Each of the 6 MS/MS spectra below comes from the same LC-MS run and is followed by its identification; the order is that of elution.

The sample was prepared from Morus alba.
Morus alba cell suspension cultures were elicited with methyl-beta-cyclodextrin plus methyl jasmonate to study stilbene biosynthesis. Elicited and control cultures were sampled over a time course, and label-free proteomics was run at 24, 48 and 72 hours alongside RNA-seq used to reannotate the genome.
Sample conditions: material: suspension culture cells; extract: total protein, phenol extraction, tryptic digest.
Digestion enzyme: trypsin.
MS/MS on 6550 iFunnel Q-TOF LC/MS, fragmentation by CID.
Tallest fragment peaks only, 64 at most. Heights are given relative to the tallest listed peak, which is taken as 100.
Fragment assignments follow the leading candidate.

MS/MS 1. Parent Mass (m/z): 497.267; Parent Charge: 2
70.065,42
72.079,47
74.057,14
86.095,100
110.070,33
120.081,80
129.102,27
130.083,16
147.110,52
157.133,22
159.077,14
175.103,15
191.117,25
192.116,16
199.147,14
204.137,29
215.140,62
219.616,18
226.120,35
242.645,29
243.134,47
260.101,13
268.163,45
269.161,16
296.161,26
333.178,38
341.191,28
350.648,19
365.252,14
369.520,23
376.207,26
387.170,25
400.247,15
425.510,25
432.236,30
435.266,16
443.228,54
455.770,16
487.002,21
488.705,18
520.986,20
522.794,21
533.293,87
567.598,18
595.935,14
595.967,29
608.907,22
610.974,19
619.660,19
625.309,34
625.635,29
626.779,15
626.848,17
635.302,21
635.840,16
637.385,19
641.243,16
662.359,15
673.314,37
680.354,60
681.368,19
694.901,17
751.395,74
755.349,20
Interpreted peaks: y1+ +K (147.110); y2+ +G (204.137); y3+ +E (333.178); y5+ +SI (533.293); y6+ +F (680.354); y7+ +A (751.395); y7++ (376.207); b2+ +EL (243.134); y1-H2O+ (129.102); y6-H2O+ (662.359); b3-H2O+ (296.161); b4-H2O+ (443.228); a2+ (215.140); immonium L/I (86.095); immonium F (120.081)
Assignment: ELAFSIEGK, probability 0.99
Calculated mass: 992.5179 Da | Share of listed intensity explained: 42% | Residues the ladder does not order: E1-L2, S5-I6

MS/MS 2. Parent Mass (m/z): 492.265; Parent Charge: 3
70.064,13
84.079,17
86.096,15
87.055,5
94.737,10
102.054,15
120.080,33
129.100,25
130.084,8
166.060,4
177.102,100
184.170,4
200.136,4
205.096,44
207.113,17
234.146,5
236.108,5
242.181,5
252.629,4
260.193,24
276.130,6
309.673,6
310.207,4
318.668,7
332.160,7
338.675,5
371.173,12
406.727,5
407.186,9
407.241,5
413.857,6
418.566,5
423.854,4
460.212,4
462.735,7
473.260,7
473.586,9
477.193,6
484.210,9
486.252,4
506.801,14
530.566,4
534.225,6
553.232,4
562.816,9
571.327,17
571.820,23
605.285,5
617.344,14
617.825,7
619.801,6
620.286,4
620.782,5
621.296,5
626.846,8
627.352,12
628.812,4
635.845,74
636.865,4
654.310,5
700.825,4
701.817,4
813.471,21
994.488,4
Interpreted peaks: y2+ +LK (260.193); y5+ +IED (617.344); y7+ +PV (813.471); y7++ (407.241); y9++ +AK (506.801); y10++ +E (571.327); y11++ +E (635.845); b2+ +GF (205.096); b5+ +EEA (534.225); y1-H2O+ (129.100); y1-NH3+ (130.084); y10-NH3++ (562.816); y11-H2O++ (626.846); a2+ (177.102); parent-H2O+++ (486.252); int(FEEA) (477.193); immonium P (70.064); immonium L/I (86.096); immonium E (102.054); immonium F (120.080); y11-H2O++ isotope (627.352)
Assignment: GFEEAKPVIEDLK, probability 0.99
Calculated mass: 1473.7715 Da | Share of listed intensity explained: 63% | Residues the ladder does not order: G1-F2, P7-V8, I9-D11, L12-K13

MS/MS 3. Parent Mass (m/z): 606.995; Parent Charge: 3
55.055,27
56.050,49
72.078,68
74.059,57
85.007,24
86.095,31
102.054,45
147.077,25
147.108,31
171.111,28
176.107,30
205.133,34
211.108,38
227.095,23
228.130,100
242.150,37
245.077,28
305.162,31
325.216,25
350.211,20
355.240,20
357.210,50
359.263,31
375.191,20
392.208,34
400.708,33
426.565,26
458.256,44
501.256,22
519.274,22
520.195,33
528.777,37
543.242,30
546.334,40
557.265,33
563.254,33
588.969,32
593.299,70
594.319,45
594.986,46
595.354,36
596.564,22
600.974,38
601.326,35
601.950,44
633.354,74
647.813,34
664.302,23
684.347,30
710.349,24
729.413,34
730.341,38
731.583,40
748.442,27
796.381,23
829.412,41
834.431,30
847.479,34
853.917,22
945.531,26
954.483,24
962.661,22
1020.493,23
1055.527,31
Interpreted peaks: y1++ +K (74.059); y5+ (546.334); y6+ +S (633.354); y8+ +TL (847.479); b2+ +VQ (228.130); y4-NH3+ (458.256); y7-NH3+ (729.413); b2-NH3+ (211.108); b9-H2O+ (954.483); b10-H2O+ (1055.527); parent-NH3+++ (601.326); immonium V (72.078); immonium L/I (86.095); immonium E (102.054)
Assignment: VQTLQTEATTLSAQVTK, probability 0.90
Calculated mass: 1817.9735 Da | Share of listed intensity explained: 29% | Residues the ladder does not order: V1-Q2, T3-T9, T10-L11, A13-T16

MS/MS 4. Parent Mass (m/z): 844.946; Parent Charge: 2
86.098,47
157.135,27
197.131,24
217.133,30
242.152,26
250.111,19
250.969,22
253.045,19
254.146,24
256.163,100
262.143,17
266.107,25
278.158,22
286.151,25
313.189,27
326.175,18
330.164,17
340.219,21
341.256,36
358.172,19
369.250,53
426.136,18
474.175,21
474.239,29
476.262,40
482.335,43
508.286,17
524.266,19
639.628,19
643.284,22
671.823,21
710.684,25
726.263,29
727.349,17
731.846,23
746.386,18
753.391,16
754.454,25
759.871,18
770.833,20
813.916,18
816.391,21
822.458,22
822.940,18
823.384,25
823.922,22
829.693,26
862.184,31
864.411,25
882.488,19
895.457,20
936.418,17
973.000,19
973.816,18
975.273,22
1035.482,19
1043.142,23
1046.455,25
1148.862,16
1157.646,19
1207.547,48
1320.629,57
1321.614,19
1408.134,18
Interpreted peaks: y4+ (476.262); y8+ (936.418); y9+ +V (1035.482); y11+ +GD (1207.547); y12+ +L (1320.629); b3+ +IAA (256.163); b4+ +I (369.250); b5+ +L (482.335); b9+ (882.488); a2+ (157.135); int(VTE) (330.164); immonium L/I (86.098)
Assignment: IAAILGDVEAEMVTEK, probability 0.90
Calculated mass: 1687.8702 Da | Share of listed intensity explained: 30% | Residues the ladder does not order: I1-A3, G6-D7, A10-M12, V13-K16

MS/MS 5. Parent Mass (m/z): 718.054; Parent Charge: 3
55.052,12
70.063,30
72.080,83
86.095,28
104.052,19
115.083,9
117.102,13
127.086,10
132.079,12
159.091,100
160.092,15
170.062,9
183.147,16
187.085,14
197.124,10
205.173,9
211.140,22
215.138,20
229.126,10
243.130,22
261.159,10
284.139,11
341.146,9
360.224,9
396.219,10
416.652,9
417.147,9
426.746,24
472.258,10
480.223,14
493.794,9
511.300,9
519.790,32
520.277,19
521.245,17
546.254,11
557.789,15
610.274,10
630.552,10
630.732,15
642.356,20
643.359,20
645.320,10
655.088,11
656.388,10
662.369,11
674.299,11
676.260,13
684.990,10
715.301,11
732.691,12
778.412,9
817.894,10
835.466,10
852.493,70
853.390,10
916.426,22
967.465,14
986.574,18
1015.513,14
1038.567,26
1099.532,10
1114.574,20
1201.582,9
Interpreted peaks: y2+ +NK (261.159); y3+ +V (360.224); y6+ +PAN (642.356); y8+ +PL (852.493); y8++ (426.746); y9+ +W (1038.567); y9++ (519.790); b2+ +EI (243.130); b8+ (916.426); b9+ +V (1015.513); b10+ +V (1114.574); y4-NH3++ (229.126); y8-NH3+ (835.466); a2+ (215.138); int(WP) (284.139); immonium P (70.063); immonium V (72.080); immonium L/I (86.095); immonium W (159.091); immonium W isotope (160.092)
Assignment: EIVQGPYEVVWPLPANVNK, probability 0.90
Calculated mass: 2151.1364 Da | Share of listed intensity explained: 52% | Residues the ladder does not order: E1-I2, V3-E8, P12-L13, P14-N16, N18-K19

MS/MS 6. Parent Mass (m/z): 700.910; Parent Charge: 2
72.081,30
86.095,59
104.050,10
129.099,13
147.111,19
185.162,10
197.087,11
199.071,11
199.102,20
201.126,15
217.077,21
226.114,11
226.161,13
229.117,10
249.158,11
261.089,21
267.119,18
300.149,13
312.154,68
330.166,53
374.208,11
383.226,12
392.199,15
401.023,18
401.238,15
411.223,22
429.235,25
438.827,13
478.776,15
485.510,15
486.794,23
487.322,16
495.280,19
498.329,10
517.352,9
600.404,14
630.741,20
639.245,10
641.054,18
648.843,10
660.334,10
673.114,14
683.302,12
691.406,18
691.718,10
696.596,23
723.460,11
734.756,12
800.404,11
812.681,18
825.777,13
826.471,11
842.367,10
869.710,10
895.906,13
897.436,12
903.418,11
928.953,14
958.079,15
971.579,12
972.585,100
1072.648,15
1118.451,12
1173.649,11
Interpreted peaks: y1+ +K (147.111); y4+ +LNL (487.322); y5+ +I (600.404); y8+ +PQF (972.585); y8++ (486.794); b3+ +ESI (330.166); b4+ +V (429.235); b2-H2O+ (199.071); b3-H2O+ (312.154); b4-H2O+ (411.223); a4+ (401.238); immonium V (72.081); immonium L/I (86.095)
Assignment: ESIVPQFILNLK, probability 0.90
Calculated mass: 1399.8075 Da | Share of listed intensity explained: 40% | Residues the ladder does not order: E1-I3, P5-F7, L9-L11